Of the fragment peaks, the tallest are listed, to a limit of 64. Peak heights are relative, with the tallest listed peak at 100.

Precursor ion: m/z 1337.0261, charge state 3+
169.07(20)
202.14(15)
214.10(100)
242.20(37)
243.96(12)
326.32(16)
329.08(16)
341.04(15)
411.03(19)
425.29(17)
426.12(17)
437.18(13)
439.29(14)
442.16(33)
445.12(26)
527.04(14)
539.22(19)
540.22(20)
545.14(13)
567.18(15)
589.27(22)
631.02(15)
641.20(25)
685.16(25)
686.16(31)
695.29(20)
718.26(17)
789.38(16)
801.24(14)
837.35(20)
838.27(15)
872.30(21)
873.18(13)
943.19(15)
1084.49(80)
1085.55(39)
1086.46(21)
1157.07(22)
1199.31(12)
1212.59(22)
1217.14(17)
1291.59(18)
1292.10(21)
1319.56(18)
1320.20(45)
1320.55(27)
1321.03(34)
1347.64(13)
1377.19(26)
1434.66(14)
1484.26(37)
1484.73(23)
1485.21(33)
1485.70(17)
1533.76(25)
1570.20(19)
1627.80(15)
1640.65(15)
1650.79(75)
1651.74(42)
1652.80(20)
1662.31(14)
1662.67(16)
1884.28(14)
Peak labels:
442.16 y4
589.27 y5 +F
718.26 y6 +E
789.38 y7 +A
1084.49 y10 +PVV
1212.59 y11 +K
1650.79 y15
1157.07 y21²⁺
1291.59 y24²⁺ +GLV
1320.20 y25²⁺ +G
1377.19 y26²⁺ +D
1484.26 y28²⁺ +TL
1533.76 y29²⁺ +V
1662.67 y32²⁺ +ADA
1884.28 y36²⁺
242.20 b2 +(+57.02)-AI
329.08 b3 +S
686.16 b6 +NNE
872.30 b8 +AD
943.19 b9 +A
539.22 b5-H2O
540.22 b5-NH3
214.10 a2
873.18 b8 isotope
1085.55 y10 isotope
1651.74 y15 isotope
Best match: (+57.02)-AISNNEADAVTLDGGLVYEAGLKPNNLKPVVAEFHGTK (likely)
Precursor neutral mass: 4008.056 Da

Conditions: Cleavage enzyme: trypsin. Fragmented by HCD. Expect fragment mass errors of up to 0.5 m/z.